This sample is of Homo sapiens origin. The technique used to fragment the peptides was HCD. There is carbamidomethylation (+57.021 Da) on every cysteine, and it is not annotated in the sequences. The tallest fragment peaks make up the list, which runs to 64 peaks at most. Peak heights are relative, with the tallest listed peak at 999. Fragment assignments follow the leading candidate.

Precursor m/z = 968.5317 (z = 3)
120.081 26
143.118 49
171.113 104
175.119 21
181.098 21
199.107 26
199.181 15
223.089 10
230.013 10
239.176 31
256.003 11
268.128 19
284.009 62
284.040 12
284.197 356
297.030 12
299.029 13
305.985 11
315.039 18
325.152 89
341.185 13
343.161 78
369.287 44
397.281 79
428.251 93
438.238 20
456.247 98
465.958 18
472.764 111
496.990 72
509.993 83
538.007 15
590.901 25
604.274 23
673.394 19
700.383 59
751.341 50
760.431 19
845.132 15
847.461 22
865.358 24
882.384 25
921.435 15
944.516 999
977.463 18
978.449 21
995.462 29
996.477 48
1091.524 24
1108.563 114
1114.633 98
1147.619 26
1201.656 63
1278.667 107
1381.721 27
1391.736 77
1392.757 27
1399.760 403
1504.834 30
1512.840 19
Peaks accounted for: 120.08 imm(F); 143.12 a2+; 171.11 b2+; 175.12 y1+; 181.10 int(PT-H2O); 199.11 int(PT); 284.20 b3+; 343.16 int(PTSG); 369.29 a4+; 397.28 b4+; 456.25 int(PTSGI); 472.76 y9++; 604.27 int(PTSGNF); 673.39 y6+; 700.38 y14++; 760.43 y7+; 847.46 y8+; 944.52 y9+; 1114.63 y11+; 1147.62 b11+; 1201.66 y12+; 1278.67 b12+; 1391.74 b13+; 1399.76 y14+; 1504.83 b14+; 1512.84 y15+
Best candidate: AVLIPTSGNFFMLLPTSGIPSSSAQIVR (99%)
Modified residues: none
Theoretical neutral mass: 2902.5627 Da
Mass error: +3.7 ppm
Backbone bonds with an ion: 14 of 27
Residues whose order the peaks leave open: A1-V2, P5-F11, P15-T16, G18-I19, S23-V27